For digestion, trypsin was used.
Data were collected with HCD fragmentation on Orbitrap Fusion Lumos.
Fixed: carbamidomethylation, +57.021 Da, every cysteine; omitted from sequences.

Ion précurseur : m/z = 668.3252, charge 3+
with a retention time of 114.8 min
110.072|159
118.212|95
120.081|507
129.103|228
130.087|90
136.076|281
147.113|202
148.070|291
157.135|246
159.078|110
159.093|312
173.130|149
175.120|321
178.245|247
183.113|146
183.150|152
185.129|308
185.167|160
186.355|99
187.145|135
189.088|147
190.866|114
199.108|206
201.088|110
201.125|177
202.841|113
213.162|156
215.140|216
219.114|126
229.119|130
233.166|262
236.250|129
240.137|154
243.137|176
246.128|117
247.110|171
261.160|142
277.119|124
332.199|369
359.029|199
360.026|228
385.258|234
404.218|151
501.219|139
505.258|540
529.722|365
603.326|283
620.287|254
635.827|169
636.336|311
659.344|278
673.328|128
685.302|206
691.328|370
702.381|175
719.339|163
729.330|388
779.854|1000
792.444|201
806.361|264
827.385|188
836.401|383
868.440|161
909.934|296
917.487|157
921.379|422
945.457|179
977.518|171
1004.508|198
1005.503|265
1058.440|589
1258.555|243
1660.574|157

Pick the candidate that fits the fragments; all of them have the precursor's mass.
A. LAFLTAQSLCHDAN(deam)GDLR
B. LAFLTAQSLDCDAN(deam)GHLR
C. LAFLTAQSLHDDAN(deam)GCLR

(C)
Matched b and y ions by option: 11 for A, 11 for B and 16 for C.

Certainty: confident, 99%
Peaks accounted for: 779.854 = y14++ | 1058.440 = y9 | 505.258 = y4 | 120.081 = immonium F | 921.379 = y8 | 729.330 = y13++ | 836.401 = y15++ | 691.328 = y6 | 332.199 = b3 | 529.722 = y9++ | 175.120 = y1 | 185.129 = b2 | 909.934 = y16++ | 806.361 = y7 | 233.166 = FL-CO internal | 620.287 = y5 | 157.135 = a2 | 1258.555 = y11 | 215.140 = LT internal | 685.302 = y12-NH3++ | 827.385 = y15-H2O++ | 945.457 = y17++ | 201.125 = SL internal | 110.072 = immonium H | 173.130 = SL-CO internal | 183.113 = SL-H2O internal | 261.160 = FL internal | 187.145 = LT-CO internal | 219.114 = AF internal